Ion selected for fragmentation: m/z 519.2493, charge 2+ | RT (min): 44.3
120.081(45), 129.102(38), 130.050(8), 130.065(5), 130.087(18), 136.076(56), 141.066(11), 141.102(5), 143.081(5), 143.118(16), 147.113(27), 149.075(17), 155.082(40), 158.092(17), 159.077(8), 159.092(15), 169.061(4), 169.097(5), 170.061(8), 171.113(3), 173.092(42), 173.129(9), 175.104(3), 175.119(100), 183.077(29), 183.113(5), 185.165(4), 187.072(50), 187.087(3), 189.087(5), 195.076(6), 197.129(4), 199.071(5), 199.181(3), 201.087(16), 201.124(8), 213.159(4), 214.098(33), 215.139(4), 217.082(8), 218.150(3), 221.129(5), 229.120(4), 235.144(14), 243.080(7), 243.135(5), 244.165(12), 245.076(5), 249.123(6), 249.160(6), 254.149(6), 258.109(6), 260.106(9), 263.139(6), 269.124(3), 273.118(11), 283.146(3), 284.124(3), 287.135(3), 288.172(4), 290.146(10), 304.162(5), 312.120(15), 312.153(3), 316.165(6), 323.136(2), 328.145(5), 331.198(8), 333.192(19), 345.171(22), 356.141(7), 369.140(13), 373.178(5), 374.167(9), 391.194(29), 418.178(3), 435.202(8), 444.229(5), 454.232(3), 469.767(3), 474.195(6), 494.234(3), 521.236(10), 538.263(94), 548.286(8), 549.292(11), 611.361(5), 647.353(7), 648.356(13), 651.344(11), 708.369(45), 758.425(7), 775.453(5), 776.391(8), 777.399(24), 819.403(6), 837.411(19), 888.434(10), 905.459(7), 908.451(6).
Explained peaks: 175.119 y1 | 290.146 y2 | 391.194 y3 | 538.263 y4 | 651.344 y5 | 708.369 y6 | 837.411 y7 | 908.451 y8 | 201.087 b2 | 158.092 y1-17 | 273.118 y2-17 | 374.167 y3-17 | 521.236 y4-17 | 819.403 y7-18 | 183.077 b2-18 | 312.120 b3-18 | 369.140 b4-18 | 173.092 a2 | 143.118 GI-28 internal | 159.077 EG-28 internal | 169.061 EG-18 internal | 171.113 GI internal | 187.072 EG internal | 189.087 TD-28 internal | 199.071 TD-18 internal | 217.082 TD internal | 221.129 FT-28 internal | 249.123 FT internal | 258.109 AEG internal | 120.081 F immonium
Plausible peptides:
* EAEGIFTDR, probability 99%
Molecular formula: C44H68N12O17
Calculated mass: 1036.4825 Da
Precursor mass error: +1.5 ppm
Taxon: Treponema denticola
Stretches of unproven order: none

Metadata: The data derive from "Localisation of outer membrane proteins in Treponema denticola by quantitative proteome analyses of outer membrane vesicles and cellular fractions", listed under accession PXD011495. Source organism: Treponema denticola ATCC 35405. Experimental condition: strain: ATCC 35405. The digestion used trypsin. Fragmentation was carried out by HCD, with Q Exactive as the instrument.